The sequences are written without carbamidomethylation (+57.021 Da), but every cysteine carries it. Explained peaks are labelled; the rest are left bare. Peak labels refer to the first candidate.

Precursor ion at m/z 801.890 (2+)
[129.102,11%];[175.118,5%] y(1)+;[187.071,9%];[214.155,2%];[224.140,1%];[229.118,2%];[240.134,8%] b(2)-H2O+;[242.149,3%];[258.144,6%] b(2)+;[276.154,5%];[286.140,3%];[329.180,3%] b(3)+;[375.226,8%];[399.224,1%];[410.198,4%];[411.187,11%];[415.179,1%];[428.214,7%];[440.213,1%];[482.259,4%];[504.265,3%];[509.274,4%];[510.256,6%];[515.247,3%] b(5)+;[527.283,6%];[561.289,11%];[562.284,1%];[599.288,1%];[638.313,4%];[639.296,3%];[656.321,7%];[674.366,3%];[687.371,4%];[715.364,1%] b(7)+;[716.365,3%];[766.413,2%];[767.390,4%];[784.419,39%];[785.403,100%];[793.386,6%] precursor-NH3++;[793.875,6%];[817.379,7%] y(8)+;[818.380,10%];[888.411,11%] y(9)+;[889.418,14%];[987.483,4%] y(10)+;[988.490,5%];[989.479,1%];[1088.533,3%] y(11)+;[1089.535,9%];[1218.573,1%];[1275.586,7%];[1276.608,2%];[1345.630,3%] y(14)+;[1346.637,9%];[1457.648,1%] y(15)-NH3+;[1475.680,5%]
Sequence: KEAGETVAGANAEAER
Posterior probability: 0.90
Matched intensity: 15%
Protein match: Cell division initiation protein (RAM_09100, A0A9R0NTF3)
Location: 68-83
Protein's organism: Amycolatopsis mediterranei
Observed mass: 1601.765 Da
Residues whose order the peaks leave open: K1-E2, G4-E5, G9-E15

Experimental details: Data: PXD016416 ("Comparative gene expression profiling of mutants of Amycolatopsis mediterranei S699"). The sample analysed here came from Amycolatopsis mediterranei S699. Proteome profiling compares wild type Amycolatopsis mediterranei S699 with the mutant DCO#34, which produces 24-desmethylrifamycin B, at 42 h and 96 h of growth to study how rifamycin and its analog are made. A strain that does not produce the analog serves as negative control. Experimental condition: material: cells. Cleaved with trypsin. Acquisition was done on Q Exactive.